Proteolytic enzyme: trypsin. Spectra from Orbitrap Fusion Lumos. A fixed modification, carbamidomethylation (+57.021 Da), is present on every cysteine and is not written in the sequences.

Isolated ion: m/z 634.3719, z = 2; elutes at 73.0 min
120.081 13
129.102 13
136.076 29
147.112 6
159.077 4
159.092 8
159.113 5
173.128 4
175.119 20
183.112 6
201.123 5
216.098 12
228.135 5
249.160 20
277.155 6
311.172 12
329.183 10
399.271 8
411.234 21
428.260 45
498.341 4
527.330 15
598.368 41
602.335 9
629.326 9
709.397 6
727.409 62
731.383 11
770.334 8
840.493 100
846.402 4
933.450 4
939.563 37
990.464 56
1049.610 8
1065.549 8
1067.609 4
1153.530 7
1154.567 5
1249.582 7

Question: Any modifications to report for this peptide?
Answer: Negative.

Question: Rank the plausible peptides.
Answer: LSQVLEAVPGVR
Confidence in the match: 99%

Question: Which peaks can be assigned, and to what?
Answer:
y7 727.409
y4 428.260
y6 598.368
y9 939.563
y4-NH3 411.234
y1 175.119
y5 527.330
SQ internal 216.098
b3-H2O 311.172
b3 329.183
y10-H2O 1049.610
y7-H2O 709.397
b2-H2O 183.112
QV internal 228.135
b2 201.123
a2 173.128
y10 1067.609